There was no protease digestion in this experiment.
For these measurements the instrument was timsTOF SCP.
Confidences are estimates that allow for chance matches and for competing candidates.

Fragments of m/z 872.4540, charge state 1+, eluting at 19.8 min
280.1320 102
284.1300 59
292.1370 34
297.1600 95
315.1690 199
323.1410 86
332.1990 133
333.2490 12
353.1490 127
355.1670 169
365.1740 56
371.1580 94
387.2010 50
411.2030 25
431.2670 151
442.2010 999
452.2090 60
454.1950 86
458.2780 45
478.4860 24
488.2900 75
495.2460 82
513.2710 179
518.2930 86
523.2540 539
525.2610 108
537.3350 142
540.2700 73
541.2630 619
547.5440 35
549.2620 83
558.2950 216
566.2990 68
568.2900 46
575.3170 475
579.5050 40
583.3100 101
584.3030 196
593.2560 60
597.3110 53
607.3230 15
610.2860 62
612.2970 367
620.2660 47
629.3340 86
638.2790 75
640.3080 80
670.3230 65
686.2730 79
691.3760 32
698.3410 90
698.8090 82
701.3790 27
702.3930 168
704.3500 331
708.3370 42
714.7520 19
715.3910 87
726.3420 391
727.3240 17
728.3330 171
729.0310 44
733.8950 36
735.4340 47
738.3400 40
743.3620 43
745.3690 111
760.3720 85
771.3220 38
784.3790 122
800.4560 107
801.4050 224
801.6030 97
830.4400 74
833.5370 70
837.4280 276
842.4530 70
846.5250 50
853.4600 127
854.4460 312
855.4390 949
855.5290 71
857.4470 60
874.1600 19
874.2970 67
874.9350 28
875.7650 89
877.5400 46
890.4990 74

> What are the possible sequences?
APEGSVANK
Confidence: very strong

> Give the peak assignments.
mz,ion
442.2010,b5+
855.4390,precursor-NH3+
541.2630,b6+
523.2540,b6-H2O+
575.3170,y6+
726.3420,b8+
612.2970,b7+
704.3500,y7+
854.4460,precursor-H2O+
801.4050,y8+
558.2950,y6-NH3+
315.1690,int(GSVA)
584.3030,a7+
513.2710,a6+
355.1670,b4+
431.2670,y4+
332.1990,y3+
784.3790,y8-NH3+
371.1580,int(PEGS)
698.3410,a8+
518.2930,y5+
284.1300,int(PEG)
708.3370,b8-H2O+

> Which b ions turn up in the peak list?
b4, b5, b6, b7 and b8.